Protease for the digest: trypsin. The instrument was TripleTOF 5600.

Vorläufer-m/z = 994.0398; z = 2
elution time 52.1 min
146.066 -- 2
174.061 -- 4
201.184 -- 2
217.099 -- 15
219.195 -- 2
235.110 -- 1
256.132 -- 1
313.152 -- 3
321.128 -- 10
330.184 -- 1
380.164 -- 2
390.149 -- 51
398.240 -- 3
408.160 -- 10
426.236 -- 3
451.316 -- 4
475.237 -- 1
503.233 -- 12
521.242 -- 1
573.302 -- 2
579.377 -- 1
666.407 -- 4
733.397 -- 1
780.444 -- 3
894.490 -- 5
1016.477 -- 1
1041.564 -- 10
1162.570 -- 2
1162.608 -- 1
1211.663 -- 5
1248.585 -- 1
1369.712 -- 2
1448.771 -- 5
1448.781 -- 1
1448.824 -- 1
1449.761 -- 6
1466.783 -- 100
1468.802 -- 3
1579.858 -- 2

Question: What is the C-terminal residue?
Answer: Lysine, K.

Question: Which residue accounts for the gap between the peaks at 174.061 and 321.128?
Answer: The spacing of 147.067 matches phenylalanine (F), whose residue mass is 147.068.

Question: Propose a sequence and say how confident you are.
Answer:
- (+42.01)-MFSIPGTGIFNNSQK(+304.21) (high)

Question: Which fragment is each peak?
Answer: a1 = 146.066; b1 = 174.061; internal PGTG = 313.152; b2 = 321.128; a3 = 380.164; b3-H2O = 390.149; b3 = 408.160; internal PGTGI = 426.236; y1 = 451.316; b4-H2O = 503.233; b4 = 521.242; internal PGTGIF = 573.302; y2 = 579.377; y3 = 666.407; y4 = 780.444; y5 = 894.490; y6 = 1041.564; y8 = 1211.663; y10 = 1369.712; y11-H2O = 1448.781; y11-NH3 = 1449.761; y11 = 1466.783; y12 = 1579.858

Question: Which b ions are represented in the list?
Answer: b1, b2, b3 and b4.

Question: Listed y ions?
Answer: y1, y2, y3, y4, y5, y6, y8, y10, y11 and y12.

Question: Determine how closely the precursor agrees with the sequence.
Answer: From the calculated m/z, 994.0167, an error of +23.3 ppm follows.